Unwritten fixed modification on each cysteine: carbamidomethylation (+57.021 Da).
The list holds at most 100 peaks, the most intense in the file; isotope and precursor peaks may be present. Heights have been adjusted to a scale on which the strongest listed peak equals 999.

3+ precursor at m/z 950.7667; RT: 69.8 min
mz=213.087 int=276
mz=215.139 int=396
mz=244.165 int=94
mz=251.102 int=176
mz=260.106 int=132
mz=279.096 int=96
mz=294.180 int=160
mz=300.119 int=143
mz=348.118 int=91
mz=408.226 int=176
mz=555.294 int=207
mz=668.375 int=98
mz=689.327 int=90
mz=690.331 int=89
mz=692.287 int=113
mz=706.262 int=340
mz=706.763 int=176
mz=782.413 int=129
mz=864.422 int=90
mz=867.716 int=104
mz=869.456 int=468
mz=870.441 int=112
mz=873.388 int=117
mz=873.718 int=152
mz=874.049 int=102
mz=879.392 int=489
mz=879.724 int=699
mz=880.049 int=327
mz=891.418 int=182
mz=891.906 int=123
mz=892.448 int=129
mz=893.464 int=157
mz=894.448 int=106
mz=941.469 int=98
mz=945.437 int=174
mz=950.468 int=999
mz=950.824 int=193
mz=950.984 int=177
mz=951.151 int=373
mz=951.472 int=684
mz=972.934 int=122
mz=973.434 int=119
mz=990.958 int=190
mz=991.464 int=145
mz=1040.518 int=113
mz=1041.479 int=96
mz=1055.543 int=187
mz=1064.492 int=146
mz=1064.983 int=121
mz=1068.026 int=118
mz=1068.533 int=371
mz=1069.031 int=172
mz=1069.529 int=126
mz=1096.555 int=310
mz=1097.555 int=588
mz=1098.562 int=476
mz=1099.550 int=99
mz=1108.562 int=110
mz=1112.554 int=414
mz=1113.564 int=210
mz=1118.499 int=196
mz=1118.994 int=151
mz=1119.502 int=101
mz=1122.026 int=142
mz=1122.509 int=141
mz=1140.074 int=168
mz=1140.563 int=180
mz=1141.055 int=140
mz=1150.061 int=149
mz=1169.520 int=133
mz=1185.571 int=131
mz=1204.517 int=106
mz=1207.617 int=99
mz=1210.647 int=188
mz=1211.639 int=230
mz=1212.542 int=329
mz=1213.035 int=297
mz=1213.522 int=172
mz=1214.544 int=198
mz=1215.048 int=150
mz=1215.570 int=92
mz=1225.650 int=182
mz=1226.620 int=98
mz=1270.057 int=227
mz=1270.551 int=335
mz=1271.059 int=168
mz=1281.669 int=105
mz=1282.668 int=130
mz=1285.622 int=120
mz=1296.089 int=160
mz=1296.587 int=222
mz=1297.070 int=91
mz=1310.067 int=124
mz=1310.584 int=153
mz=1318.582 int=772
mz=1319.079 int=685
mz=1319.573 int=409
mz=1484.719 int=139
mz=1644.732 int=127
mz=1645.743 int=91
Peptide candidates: {"LTPDSTYQYHCGSDLGWSNLFNFK": 0.99}
Mods: only the fixed ones
Mass error: +1.0 ppm
Backbone bonds with an ion: 17 of 23
From protein: Purple acid phosphatase (PSYICH_LOCUS823, A0A9P0CID5)
Observed mass: 2849.278 Da
Marked peaks: {"294.180": "y2", "408.226": "y3", "555.294": "y4", "668.375": "y5", "782.413": "y6", "869.456": "y7", "1055.543": "y8", "1112.554": "y9", "1225.650": "y10", "1484.719": "y13", "1644.732": "y14", "891.418": "y15++", "972.934": "y16++", "1118.499": "y18++", "1212.542": "y20++", "1270.057": "y21++", "1318.582": "y22++", "879.392": "y22+++", "215.139": "b2", "1207.617": "y10-H2O", "1310.067": "y22-NH3++", "300.119": "int PDS", "692.287": "int PDSTYQ", "879.724": "y22+++ M+1", "973.434": "y16++ M+1", "1113.564": "y9 M+1", "1118.994": "y18++ M+1", "1119.502": "y18++ M+2", "1213.035": "y20++ M+1", "1270.551": "y21++ M+1", "1271.059": "y21++ M+2", "1319.079": "y22++ M+1", "1319.573": "y22++ M+2", "1645.743": "y14 M+1"}

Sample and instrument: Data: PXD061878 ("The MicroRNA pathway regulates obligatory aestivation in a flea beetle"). organism=Psylliodes chrysocephalus. Recorded for this sample: material: whole body, adult females (pool of 4). Digestion protease: trypsin. Note that the data were acquired on Q Exactive with HCD fragmentation.